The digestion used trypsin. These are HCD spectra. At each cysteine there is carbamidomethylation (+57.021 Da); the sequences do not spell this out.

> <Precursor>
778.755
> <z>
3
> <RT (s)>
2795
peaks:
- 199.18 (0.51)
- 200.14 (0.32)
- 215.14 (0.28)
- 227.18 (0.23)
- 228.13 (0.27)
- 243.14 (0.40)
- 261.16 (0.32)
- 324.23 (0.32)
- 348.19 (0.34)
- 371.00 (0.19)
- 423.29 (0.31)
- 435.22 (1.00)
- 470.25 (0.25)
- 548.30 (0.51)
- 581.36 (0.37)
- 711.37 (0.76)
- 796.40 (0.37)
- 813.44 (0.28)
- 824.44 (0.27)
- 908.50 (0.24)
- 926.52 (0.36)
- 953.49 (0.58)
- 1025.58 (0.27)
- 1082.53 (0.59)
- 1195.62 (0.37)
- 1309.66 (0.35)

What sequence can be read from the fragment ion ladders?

The neutral mass of the precursor (m/z 778.755, 3+) is 2333.243 Da.

y ions in order from the C-terminus, measured from water plus a proton (19.018):
y2 261.16: +242.14 = a gap that may be E + L/I, or K + N (this step gives no order)
y3 348.19: +87.03 = S
y4 435.22: +87.03 = S
y5 548.30: +113.08 = L/I
y6 711.37: +163.07 = Y
y7 824.44: +113.07 = L/I
y8 953.49: +129.05 = E
y9 1082.53: +129.04 = E
y10 1195.62: +113.09 = L/I
y11 1309.66: +114.04 = N
Delta mass, final y ion to intact peptide (MH+): 1024.59 = an unresolved gap

b series, N-terminal end first, starting from the mass of a proton (1.007):
b2 227.18: +226.17 = tentatively L/I + L/I
b4 470.25: +243.07 = a gap that may be D + Q, or E + N (this step gives no order)
b ion 813.44: +343.19 = an unresolved gap
b ion 926.52: +113.08 = L/I
b ion 1025.58: +99.06 = V

Partial sequence: <gap 226.17><gap 243.07><gap 343.19>LVNLEELYLSS<gap 242.14>. L is written for L/I.

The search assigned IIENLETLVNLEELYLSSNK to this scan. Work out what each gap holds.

- II: calculated 226.168, observed 226.17
- EN: calculated 243.086, observed 243.07
- LET: calculated 343.174, observed 343.19
- NK: calculated 242.138, observed 242.14
The whole peptide comes to 2333.237 Da, against 2333.243 measured.

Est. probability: 99%
Fragment matches: 199.18 = a2 | 200.14 = internal-NL-CO | 215.14 = internal-TL | 227.18 = b2 | 228.13 = internal-NL | 243.14 = internal-IE | 261.16 = y2 | 348.19 = y3 | 435.22 = y4 | 470.25 = b4 | 548.30 = y5 | 711.37 = y6 | 796.40 = b7-NH3 | 813.44 = b7 | 824.44 = y7 | 908.50 = b8-H2O | 926.52 = b8 | 953.49 = y8 | 1025.58 = b9 | 1082.53 = y9 | 1195.62 = y10 | 1309.66 = y11